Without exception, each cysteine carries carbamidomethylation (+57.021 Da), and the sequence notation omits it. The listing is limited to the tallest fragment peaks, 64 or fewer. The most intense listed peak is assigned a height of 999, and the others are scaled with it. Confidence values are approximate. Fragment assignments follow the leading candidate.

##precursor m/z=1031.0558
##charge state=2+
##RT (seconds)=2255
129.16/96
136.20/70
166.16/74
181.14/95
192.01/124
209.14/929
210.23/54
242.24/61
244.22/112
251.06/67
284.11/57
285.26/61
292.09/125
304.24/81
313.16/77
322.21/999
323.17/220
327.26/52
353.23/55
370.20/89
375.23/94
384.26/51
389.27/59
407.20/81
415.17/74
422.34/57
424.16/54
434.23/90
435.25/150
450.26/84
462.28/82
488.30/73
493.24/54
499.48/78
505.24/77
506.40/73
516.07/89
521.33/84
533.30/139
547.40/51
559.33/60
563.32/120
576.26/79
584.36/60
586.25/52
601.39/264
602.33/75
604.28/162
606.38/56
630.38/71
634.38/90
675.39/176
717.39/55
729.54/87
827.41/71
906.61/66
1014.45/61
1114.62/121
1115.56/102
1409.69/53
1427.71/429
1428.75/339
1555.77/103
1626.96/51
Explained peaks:
375.23: y(3)
601.39: y(5)
729.54: y(6)
1114.62: y(11)
1427.71: y(14)
1555.77: y(16)
1626.96: y(17)
209.14: b(2)
322.21: b(3)
435.25: b(4)
563.32: b(6)
634.38: b(7)
244.22: y(2)-H2O
584.36: y(5)-NH3
1409.69: y(14)-H2O
304.24: b(3)-H2O
488.30: b(5)-H2O
181.14: a(2)
407.20: a(4)
606.38: a(7)
602.33: y(5) 13C
1115.56: y(11) 13C
1428.75: y(14) 13C
Ranking:
* AHLIAGAPSEGSGALKPELSR (prob. 0.99)
Molecular formula: C89H149N27O29
Intensity explained: 58%
Cleavages seen: 10 of 20
Measured neutral mass: 2060.097 Da

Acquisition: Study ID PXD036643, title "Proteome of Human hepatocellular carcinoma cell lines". Sample from Homo sapiens. The proteins underwent trypsin digestion. MS instrument: Q Exactive HF | fragmentation: HCD. Expect fragment mass errors of up to 0.5 m/z.